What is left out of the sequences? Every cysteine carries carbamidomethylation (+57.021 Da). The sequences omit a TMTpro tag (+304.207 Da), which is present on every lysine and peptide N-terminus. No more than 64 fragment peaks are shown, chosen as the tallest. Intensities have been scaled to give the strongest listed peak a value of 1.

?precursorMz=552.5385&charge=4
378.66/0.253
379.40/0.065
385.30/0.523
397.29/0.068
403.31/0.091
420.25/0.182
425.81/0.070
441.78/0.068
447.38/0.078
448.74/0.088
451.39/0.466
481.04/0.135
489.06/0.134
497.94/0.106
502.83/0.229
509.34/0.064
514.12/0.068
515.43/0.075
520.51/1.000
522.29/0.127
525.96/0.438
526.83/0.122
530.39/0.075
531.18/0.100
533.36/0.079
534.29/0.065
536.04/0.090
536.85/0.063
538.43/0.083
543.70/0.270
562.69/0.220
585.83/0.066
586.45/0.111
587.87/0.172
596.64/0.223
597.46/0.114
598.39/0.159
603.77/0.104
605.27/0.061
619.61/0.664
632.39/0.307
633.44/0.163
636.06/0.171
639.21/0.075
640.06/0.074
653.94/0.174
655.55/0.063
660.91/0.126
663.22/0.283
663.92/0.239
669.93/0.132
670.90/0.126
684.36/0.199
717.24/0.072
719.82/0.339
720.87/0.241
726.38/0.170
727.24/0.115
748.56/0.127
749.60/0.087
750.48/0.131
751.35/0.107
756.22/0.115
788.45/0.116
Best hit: DLVHLSHTMLHGDGTNR
Match confidence: 0.99
Mods: only the fixed ones | Molecular formula: C87[13C]7H152N28[15N]2O29S | Calculated mass: 2206.1238 Da | Share of listed intensity explained: 24% | Backbone bonds with an ion: 7 of 16 | Source protein: Carnitine O-palmitoyltransferase 2, mitochondrial (Cpt2, P52825) | Measured neutral mass: 2206.125 Da | Order not fixed by the main ion series: L5-M9, L10-H11, G12-D13, G14-R17
Peak assignments:
y4: 447.38
y6: 619.61
y13^2+: 719.82
y14^2+: 788.45
b1: 420.25
b2: 533.36
b3: 632.39
b4^2+: 385.30
b9^2+: 669.93
b2-H2O: 515.43
b3 isotope: 633.44

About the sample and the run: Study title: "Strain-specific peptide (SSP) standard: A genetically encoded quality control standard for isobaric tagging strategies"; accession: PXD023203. Sampled organism(s): Mus musculus. A TMTpro 16-plex reference sample built from liver proteomes of eight genetically divergent mouse strains serves as a standard to measure reporter-ion interference, using peptides carrying strain-specific missense variants. The same mixed standard was injected in triplicate with three acquisition methods (high-resolution MS2, SPS-MS3, real-time-search MS3), each with and without FAIMS ion mobility. Sample details: material: liver; mixed channels: liver from 8 mouse strains (129S1/SvImJ, A/J, C57BL/6J, CAST/EiJ, NOD/ShiLtJ, NZO/HlLtJ, PWK/PhJ, WSB/EiJ). Proteolysis: trypsin. Fragmentation: CID; instrument: Orbitrap Eclipse. Fragment tolerance: 0.5 m/z.